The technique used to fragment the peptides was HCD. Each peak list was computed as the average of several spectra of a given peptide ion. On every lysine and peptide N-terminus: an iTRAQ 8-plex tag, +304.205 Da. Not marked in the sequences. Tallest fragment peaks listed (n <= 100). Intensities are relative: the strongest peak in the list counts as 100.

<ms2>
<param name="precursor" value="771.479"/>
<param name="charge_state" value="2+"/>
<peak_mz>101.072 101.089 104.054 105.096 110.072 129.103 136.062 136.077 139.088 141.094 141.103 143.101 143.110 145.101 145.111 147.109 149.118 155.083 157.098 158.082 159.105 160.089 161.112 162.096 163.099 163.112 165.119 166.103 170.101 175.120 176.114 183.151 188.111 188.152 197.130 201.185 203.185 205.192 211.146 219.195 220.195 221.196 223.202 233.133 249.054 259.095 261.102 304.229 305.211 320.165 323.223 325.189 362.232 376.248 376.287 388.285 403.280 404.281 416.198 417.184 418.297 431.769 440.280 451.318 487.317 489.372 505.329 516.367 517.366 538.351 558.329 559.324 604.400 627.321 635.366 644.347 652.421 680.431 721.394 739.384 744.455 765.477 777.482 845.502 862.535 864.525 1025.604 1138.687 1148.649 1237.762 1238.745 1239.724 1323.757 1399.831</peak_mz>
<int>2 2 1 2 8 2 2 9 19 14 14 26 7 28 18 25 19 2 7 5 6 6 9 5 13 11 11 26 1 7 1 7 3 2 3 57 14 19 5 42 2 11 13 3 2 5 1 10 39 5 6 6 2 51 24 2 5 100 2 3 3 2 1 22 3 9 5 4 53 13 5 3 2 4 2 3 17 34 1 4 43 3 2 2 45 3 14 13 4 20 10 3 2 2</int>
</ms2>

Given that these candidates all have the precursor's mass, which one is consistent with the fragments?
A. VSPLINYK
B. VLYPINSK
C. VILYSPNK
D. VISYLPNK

The answer is B. Matching the b and y ions to the spectrum gives 3 for A, 11 for B, 5 for C and 6 for D.

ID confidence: 99%
Fragment annotation:
136.077,imm(Y)
305.211,tag ion
325.189,internal PIN
376.287,a1
404.281,b1
431.769,y5^2
451.318,y1
489.372,a2
517.366,b2
538.351,y2
635.366,y3-17
680.431,b3
765.477,y4
777.482,b4
845.502,y5-17
862.535,y5
1025.604,y6
1138.687,y7